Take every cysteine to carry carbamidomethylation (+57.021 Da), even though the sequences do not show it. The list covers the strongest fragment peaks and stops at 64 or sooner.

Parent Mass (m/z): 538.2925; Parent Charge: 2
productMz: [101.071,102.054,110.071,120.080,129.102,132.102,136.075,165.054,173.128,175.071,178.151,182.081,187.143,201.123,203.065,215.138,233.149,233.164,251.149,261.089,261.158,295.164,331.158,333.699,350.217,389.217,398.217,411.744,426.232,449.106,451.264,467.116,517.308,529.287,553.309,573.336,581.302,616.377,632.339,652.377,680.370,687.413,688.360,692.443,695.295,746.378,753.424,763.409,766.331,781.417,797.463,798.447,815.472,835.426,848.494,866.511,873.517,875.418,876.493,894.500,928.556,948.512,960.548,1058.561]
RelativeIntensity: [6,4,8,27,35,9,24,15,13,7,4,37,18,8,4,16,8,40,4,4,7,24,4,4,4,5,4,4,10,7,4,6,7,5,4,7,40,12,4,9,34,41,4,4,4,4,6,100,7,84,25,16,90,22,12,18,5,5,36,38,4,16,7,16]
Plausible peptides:
  DSKLHVTLY (prob. 0.99)
PTMs: none | Elemental formula: C49H78N12O15 | Calculated monoisotopic mass: 1074.5710 Da | Error: -0.5 ppm | Cleavages seen: 8 of 8 | Protein: Plexin-B2 (PLXNB2, O15031) | Residues: 750-758 | Observed mass: 1074.570 Da | Stretches of unproven order: none
Peak annotations:
b7-H2O	763.409
b7	781.417
b5	581.302
b8	894.500
y1	182.081
b8-H2O	876.493
b6	680.370
imm Y	136.075
y2	295.164
a8	866.511
int TL-CO	187.143
int TL	215.138
int VT-CO	173.128
b4-H2O	426.232
a6	652.377
int VT	201.123
imm H	110.071
y8	960.548
a2	175.071
a7	753.424
y7	873.517
precursor-H2O^2	529.287
int LH	251.149
a5	553.309
b3	331.158
y5	632.339
int LHV	350.217
int LHVT	451.264
b2	203.065

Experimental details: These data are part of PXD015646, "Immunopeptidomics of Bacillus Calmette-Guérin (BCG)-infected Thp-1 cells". Conditions of this sample: organism: Homo sapiens infected with Mycobacterium bovis BCG; strain: THP-1; material: macrophage-like cells (PMA-differentiated); treatment: infection with BCG-GFP; extract: HLA class I-bound peptides (W6/32 immunoprecipitation); fraction: pooled odd HPLC fractions. Sample preparation did not include digestion with a protease. Recorded on Orbitrap Fusion Lumos.